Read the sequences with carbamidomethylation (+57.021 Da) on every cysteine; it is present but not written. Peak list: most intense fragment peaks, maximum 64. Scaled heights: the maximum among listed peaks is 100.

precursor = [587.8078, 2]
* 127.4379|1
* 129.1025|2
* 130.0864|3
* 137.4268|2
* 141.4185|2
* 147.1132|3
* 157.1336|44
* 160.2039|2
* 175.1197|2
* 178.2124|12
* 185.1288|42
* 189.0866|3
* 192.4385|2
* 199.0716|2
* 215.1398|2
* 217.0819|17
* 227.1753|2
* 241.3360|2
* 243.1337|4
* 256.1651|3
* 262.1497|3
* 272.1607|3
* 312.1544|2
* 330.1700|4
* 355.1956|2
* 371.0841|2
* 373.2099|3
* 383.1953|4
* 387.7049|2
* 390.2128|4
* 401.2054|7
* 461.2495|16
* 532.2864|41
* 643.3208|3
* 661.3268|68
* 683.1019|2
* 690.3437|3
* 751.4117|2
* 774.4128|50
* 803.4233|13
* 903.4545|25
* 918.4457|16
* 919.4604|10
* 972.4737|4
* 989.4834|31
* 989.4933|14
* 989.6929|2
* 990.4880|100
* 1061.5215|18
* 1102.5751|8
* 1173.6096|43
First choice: LASELEAAQSR
Confidence in the match: confident, 99%
Mods: none | Precursor mass error: +1.8 ppm
What each peak is:
- a2, 157.1336
- y1, 175.1197
- b2, 185.1288
- SE-CO internal, 189.0866
- SE-H2O internal, 199.0716
- EL-CO internal, 215.1398
- SE internal, 217.0819
- EL internal, 243.1337
- y2, 262.1497
- b3, 272.1607
- a4, 373.2099
- b4-H2O, 383.1953
- y7++, 387.7049
- y3, 390.2128
- b4, 401.2054
- y4, 461.2495
- y5, 532.2864
- b6, 643.3208
- y6, 661.3268
- y7, 774.4128
- y8, 903.4545
- y9-H2O, 972.4737
- y9, 990.4880
- y10, 1061.5215

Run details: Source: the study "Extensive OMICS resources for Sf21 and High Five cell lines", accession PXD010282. Species in the dataset: Spodoptera frugiperda and Trichoplusia ni. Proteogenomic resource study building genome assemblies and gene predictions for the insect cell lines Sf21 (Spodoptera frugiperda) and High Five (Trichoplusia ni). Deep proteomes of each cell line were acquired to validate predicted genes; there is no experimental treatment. Experimental condition: strain: High Five; material: cells; extract: tryptic peptides, high pH reversed-phase prefractionated; method: MaxQuant Andromeda peak list, HCD FTMS. Proteins were digested with trypsin. Where isotope peaks gave a fragment's charge, it was converted to its singly charged m/z.